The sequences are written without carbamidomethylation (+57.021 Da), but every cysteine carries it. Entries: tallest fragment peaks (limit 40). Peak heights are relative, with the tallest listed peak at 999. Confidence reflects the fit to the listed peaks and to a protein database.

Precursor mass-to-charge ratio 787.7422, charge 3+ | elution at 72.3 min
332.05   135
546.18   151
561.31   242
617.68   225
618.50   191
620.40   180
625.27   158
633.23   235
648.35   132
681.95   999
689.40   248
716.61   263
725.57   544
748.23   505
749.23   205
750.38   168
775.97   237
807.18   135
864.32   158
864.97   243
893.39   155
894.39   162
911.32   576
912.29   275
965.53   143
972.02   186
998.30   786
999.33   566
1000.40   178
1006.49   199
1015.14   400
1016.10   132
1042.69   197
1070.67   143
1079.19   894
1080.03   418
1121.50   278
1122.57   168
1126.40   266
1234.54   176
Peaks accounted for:
  332.05 y3 +QGK
  546.18 y5 +DV
  633.23 y6 +S
  748.23 y7 +D
  911.32 y8 +Y
  998.30 y9 +S
  1126.40 y10 +Q
  620.40 y11^2 +L
  1042.69 y19^2
  893.39 b8
  1006.49 b9 +L
  1121.50 b10 +D
  561.31 b10^2
  1234.54 b11 +L
  617.68 b11^2
  681.95 b12^2 +Q
  725.57 b13^2 +S
  807.18 b14^2 +Y
  864.32 b15^2 +D
  965.53 b17^2 +SD
  1015.14 b18^2 +V
  1079.19 b19^2 +Q
  749.23 y7 M+1
  912.29 y8 M+1
  999.33 y9 M+1
  1122.57 b10 M+1
Proposed peptides:
1. IYPHGLVLLDLQSYDSDVQGK selected as M+1, 90%
Formula: C107H166N26O34; Bonds covered: 13 of 20; Measured neutral mass: 2360.205 Da (M+1 peak)

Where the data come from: Protein digestion was performed with trypsin. Fragmentation method: CID. Fragment m/z values are accurate only to about 0.5.